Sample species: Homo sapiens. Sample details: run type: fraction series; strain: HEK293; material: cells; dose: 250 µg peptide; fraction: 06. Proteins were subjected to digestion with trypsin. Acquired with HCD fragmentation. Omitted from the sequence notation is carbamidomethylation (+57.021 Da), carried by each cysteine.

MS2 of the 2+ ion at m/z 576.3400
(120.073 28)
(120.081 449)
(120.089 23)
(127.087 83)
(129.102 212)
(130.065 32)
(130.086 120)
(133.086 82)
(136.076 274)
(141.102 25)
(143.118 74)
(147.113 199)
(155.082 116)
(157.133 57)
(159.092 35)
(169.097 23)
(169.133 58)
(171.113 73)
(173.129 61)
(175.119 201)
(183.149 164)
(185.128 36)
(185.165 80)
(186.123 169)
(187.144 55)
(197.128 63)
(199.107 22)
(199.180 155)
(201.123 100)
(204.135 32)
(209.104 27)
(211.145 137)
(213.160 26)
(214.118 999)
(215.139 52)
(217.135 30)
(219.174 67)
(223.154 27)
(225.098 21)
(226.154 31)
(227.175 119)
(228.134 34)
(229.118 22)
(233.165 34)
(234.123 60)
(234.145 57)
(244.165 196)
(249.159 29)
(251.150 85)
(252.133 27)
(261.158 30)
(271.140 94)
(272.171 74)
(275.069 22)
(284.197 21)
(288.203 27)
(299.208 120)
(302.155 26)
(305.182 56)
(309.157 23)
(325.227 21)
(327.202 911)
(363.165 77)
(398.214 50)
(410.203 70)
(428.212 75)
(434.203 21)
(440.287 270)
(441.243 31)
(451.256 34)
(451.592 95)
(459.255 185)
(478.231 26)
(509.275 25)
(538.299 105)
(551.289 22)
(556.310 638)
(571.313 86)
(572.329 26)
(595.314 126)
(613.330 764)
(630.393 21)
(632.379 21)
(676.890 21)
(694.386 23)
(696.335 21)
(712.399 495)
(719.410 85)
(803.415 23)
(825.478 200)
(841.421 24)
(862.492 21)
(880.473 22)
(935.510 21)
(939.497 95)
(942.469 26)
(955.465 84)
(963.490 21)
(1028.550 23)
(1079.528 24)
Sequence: [Carbamyl]-GILLVGPPGTGK (near certain)
Modified residues: carbamylation on the N-terminus
Elemental formula: C52H90N14O15
Intensity explained: 60%
Protein match: ATP-dependent zinc metalloprotease YME1L1 (YME1L1, Q96TA2)
Location: 374-385
Organism: Homo sapiens
Peaks accounted for: 127.087 (int(GP-CO)), 129.102 (y1-H2O), 130.086 (y1-NH3), 147.113 (y1), 155.082 (int(GP)), 185.165 (int(LV-CO)), 186.123 (a2), 199.180 (int(IL-CO)), 204.135 (y2), 213.160 (int(LV)), 214.118 (b2), 227.175 (int(IL)), 252.133 (int(GPP)), 299.208 (a3), 305.182 (y3), 309.157 (int(GPPG)), 327.202 (b3), 410.203 (int(PPGTG)), 440.287 (b4), 441.243 (y5-H2O), 459.255 (y5), 538.299 (y6-H2O), 556.310 (y6), 595.314 (y7-H2O), 613.330 (y7), 694.386 (y8-H2O), 712.399 (y8), 825.478 (y9)